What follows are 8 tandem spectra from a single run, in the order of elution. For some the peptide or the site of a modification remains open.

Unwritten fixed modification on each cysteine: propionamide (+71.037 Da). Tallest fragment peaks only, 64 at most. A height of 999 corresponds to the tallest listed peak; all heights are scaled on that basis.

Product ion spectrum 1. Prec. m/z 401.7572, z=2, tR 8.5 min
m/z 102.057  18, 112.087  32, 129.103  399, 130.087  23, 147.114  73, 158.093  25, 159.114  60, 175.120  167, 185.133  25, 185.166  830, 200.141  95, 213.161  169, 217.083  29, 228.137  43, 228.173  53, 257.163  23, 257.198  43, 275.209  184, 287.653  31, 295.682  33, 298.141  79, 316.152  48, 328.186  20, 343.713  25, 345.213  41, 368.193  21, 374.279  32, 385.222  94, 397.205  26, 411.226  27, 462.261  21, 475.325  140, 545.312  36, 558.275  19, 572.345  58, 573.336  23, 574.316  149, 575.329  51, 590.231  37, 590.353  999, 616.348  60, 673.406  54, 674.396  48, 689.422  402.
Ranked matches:
#1 VLDTVKK	70%
#2 LVDTVKK	10%
#3 none of these	20%
Ion assignments (best match):
m/z 129.103: y1-H2O
m/z 130.087: y1-NH3
m/z 147.114: y1
m/z 185.166: a2
m/z 213.161: b2
m/z 217.083: internal-DT
m/z 228.173: internal-VK
m/z 257.198: y2-H2O
m/z 275.209: y2
m/z 295.682: y5^2
m/z 298.141: internal-DTV-H2O
m/z 316.152: internal-DTV
m/z 328.186: b3
m/z 343.713: y6-NH3^2
m/z 374.279: y3
m/z 411.226: b4-H2O
m/z 475.325: y4
m/z 572.345: y5-H2O
m/z 590.353: y5

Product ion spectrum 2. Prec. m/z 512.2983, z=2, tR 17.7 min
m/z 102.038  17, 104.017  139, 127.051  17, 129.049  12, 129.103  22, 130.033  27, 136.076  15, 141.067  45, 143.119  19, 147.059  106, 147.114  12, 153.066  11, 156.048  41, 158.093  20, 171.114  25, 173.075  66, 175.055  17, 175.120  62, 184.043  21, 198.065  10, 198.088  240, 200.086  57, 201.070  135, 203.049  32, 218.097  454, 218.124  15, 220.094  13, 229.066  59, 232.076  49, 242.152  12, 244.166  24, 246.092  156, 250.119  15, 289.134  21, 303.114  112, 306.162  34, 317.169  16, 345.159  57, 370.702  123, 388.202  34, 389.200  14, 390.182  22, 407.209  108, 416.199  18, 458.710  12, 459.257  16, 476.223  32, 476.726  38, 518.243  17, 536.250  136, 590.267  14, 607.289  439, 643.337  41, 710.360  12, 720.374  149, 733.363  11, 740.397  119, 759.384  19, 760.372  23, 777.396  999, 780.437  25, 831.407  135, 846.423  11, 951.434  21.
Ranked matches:
#1 IGLPPSPSQK	65%
#2 none of these	35%
Ion assignments:
m/z 129.103: y1-H2O
m/z 143.119: a2
m/z 147.114: y1
m/z 171.114: b2
m/z 370.702: y7^2
m/z 459.257: y4
m/z 643.337: y6
m/z 740.397: y7
Further peaks fit a co-eluting peptide: ACGLAETMR, charge 2, m/z 511.74; its peaks: y1 175.120, b2 246.092, b3 303.114, y2 306.162, y3 407.209, b4 416.199, y4 536.250, y5 607.289, y6 720.374, y7 777.396

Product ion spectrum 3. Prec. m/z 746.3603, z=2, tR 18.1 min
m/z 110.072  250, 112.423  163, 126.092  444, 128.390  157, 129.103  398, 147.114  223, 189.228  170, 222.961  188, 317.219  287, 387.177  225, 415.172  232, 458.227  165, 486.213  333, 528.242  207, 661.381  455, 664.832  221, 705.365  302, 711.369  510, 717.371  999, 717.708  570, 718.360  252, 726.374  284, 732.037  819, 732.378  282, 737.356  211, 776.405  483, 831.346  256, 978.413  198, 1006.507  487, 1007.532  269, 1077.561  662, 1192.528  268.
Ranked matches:
#1 YGGHAMVDCGLK[Acetyl]K	99%
Cleavages seen: 7 of 12
Protein: Acetylglutamate kinase (argB, A0A1M6J1V5)
Position in protein: 30-42
Ion assignments:
m/z 110.072: imm. H
m/z 126.092: imm. K(ac)-NH3
m/z 129.103: y1-H2O
m/z 147.114: y1
m/z 317.219: y2
m/z 387.177: a4
m/z 415.172: b4
m/z 486.213: b5
m/z 661.381: y5
m/z 664.832: y12^2
m/z 737.356: precursor-H2O^2
m/z 776.405: y6
m/z 831.346: b8
m/z 1006.507: y8
m/z 1077.561: y9

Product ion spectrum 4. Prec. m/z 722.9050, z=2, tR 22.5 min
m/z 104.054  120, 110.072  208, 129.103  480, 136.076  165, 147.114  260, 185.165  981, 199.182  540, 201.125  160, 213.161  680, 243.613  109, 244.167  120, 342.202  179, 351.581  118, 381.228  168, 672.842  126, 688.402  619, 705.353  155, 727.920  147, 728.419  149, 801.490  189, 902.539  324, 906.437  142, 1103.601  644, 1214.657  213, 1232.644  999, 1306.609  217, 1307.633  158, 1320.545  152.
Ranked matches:
#1 IVEGGSTITQQLAK	90%
Cleavages seen: 6 of 13
Ion assignments:
m/z 129.103: y1-H2O
m/z 147.114: y1
m/z 185.165: a2
m/z 201.125: y2-NH3
m/z 213.161: b2
m/z 342.202: b3
m/z 688.402: y6
m/z 801.490: y7
m/z 902.539: y8
m/z 1103.601: y11
m/z 1214.657: y12-H2O
m/z 1232.644: y12

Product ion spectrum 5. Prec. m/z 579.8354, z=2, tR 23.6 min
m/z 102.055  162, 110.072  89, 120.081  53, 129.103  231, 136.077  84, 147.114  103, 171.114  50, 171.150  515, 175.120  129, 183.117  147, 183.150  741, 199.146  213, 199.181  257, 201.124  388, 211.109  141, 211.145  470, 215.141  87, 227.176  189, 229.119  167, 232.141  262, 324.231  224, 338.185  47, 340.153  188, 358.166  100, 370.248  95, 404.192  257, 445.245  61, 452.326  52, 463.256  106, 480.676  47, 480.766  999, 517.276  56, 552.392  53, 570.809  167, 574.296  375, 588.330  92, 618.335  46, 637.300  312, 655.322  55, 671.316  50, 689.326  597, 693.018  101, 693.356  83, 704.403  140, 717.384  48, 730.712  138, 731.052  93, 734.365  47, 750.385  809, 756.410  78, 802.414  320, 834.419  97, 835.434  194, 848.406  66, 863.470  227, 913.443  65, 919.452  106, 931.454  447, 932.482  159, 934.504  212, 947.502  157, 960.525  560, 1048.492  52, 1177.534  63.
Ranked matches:
#1 VVPILCGSATK	95%
Cleavages seen: 6 of 10
Protein: Elongation factor G (SAMN02745219_00901, A0A1M6DGA6)
Position in protein: 249-259
Ion assignments:
m/z 129.103: y1-H2O
m/z 147.114: y1
m/z 171.150: a2
m/z 199.146: b2
m/z 324.231: internal-PIL
m/z 445.245: y5-H2O
m/z 463.256: y5
m/z 480.766: y9^2
m/z 637.300: y6
m/z 750.385: y7
m/z 863.470: y8
m/z 960.525: y9

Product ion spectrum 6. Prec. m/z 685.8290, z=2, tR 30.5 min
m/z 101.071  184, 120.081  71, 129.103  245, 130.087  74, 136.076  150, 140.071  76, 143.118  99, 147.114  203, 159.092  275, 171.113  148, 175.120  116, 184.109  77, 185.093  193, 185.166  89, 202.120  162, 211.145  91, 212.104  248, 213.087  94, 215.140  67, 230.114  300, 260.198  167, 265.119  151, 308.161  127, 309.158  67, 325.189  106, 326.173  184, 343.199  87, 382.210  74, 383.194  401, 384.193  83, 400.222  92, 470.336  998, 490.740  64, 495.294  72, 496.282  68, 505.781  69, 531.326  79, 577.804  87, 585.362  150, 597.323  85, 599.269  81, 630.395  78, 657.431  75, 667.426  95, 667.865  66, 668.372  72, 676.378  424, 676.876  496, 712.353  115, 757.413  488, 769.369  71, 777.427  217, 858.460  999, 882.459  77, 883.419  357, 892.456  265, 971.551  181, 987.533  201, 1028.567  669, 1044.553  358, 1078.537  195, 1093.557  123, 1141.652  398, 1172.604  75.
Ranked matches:
#1 EYWDTPYIQR	85%
#2 none of these	15%
Cleavages seen: 5 of 9
Protein: Molybdopterin molybdenumtransferase (SAMN02745219_01155, A0A1M6E9K1)
Position in protein: 603-612
Ion assignments:
m/z 101.071: imm. Q
m/z 136.076: imm. Y
m/z 159.092: imm. W
m/z 175.120: y1
m/z 265.119: a2
m/z 676.378: y5
m/z 777.427: y6
m/z 892.456: y7
m/z 1078.537: y8
Further peaks fit a co-eluting peptide: QTLGLTGDDPLIK, charge 2, m/z 685.88; its peaks: y1 147.114, b2 230.114, y2 260.198, b3 343.199, b4 400.222, y4 470.336, y5 585.362, y7 757.413, y8 858.460, y9 971.551, y10 1028.567, y11 1141.652

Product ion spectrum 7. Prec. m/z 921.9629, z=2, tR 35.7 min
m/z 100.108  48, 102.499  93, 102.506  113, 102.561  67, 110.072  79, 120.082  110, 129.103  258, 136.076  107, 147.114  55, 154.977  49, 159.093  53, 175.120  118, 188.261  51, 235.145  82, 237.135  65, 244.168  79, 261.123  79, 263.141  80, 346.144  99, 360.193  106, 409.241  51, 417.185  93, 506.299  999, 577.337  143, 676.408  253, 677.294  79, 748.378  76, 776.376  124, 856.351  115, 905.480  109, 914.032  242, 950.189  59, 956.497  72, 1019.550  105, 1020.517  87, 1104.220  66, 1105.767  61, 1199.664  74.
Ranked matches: unidentified

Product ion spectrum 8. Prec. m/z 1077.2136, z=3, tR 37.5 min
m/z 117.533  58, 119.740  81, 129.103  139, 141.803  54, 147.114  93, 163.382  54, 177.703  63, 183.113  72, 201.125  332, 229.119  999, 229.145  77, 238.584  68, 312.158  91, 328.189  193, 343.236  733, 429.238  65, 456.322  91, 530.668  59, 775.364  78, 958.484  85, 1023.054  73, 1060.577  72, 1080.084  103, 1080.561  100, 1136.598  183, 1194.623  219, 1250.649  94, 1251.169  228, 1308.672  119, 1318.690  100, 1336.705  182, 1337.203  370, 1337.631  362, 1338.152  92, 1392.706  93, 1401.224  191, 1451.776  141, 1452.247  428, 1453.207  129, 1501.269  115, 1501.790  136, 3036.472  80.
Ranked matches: none found

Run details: The sample was sourced from Desulfofundulus sp. TPOSR. The sample: strain: TPOSR (DSM 110707); genome: GCF_011393055.1; material: cells; treatment: lactate (20 mM) as electron donor; time: mid-exponential phase. Enzyme: trypsin. How were the spectra acquired? On Orbitrap Exploris 480, using HCD.